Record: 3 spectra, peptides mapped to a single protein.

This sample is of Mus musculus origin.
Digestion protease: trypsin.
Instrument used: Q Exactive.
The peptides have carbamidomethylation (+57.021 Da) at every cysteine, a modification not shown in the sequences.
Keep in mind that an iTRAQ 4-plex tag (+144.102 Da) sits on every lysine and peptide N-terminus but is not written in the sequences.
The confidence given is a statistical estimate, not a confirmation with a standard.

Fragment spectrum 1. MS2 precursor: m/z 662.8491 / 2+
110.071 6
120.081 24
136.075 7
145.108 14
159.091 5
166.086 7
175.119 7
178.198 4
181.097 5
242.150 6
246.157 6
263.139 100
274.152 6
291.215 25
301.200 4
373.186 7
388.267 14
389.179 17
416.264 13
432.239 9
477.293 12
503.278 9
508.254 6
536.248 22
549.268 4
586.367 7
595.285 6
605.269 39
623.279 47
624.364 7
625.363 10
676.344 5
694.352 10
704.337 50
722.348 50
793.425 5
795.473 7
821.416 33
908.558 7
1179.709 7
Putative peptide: EDFSVVLQPF (99%)
Ions assigned:
* 263.139 = y2
* 722.348 = b5
* 704.337 = b5-H2O
* 623.279 = b4
* 605.269 = b4-H2O
* 821.416 = b6
* 120.081 = immonium F
* 536.248 = b3
* 389.179 = b2
* 145.108 = intact tag
* 694.352 = a5
* 166.086 = y1
* 373.186 = y3-H2O
* 242.150 = internal LQ
* 274.152 = b1
* 246.157 = a1
* 595.285 = a4
* 508.254 = a3
* 793.425 = a6

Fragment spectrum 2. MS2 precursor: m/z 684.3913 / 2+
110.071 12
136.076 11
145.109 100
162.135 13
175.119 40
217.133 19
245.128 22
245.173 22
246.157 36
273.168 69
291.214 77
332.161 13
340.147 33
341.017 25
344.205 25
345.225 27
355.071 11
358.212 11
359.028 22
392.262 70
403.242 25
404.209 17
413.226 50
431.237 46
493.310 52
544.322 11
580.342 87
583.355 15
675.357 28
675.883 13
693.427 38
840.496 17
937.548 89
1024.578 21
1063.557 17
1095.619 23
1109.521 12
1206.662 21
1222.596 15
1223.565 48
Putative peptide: QASPFLSTTK (99%)
Ions assigned:
* 145.109 = intact tag
* 937.548 = y7
* 580.342 = y4
* 291.214 = y1
* 392.262 = y2
* 273.168 = b1
* 493.310 = y3
* 413.226 = b3-H2O
* 431.237 = b3
* 693.427 = y5
* 675.357 = b5
* 344.205 = b2
* 403.242 = a3
* 1095.619 = y9
* 245.128 = internal PF
* 245.173 = a1
* 1024.578 = y8
* 217.133 = internal PF-CO
* 840.496 = y6
* 675.883 = parent-NH3++
* 332.161 = internal SPF
* 358.212 = internal PFL

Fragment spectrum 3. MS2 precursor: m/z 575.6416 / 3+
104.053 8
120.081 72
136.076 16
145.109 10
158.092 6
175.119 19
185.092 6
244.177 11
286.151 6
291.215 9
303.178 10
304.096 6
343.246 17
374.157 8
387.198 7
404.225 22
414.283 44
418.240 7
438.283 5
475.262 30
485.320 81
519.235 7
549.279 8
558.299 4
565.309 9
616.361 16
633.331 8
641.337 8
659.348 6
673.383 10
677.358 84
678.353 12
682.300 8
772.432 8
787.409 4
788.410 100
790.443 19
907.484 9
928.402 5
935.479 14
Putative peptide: VVAAMGDFLTTATGAR (99%)
Ions assigned:
* 788.410 = b7
* 677.358 = y7
* 485.320 = b4
* 120.081 = immonium F
* 414.283 = b3
* 475.262 = y5
* 404.225 = y4
* 175.119 = y1
* 790.443 = y8
* 343.246 = b2
* 616.361 = b5
* 935.479 = b8
* 244.177 = b1
* 303.178 = y3
* 145.109 = intact tag
* 673.383 = b6
* 907.484 = a8
* 104.053 = immonium M
* 772.432 = y8-H2O
* 387.198 = y4-NH3
* 286.151 = y3-NH3
* 304.096 = internal MGD
* 659.348 = y7-H2O
* 158.092 = y1-NH3
* 558.299 = y6-H2O

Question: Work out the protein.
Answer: Phospholipase B1, membrane-associated (Plb1, Q3TTY0).

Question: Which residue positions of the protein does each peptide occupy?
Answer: QASPFLSTTK (700-709), EDFSVVLQPF (972-981), VVAAMGDFLTTATGAR (1100-1115).

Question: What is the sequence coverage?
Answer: 36 of 1478 residues covered (2%).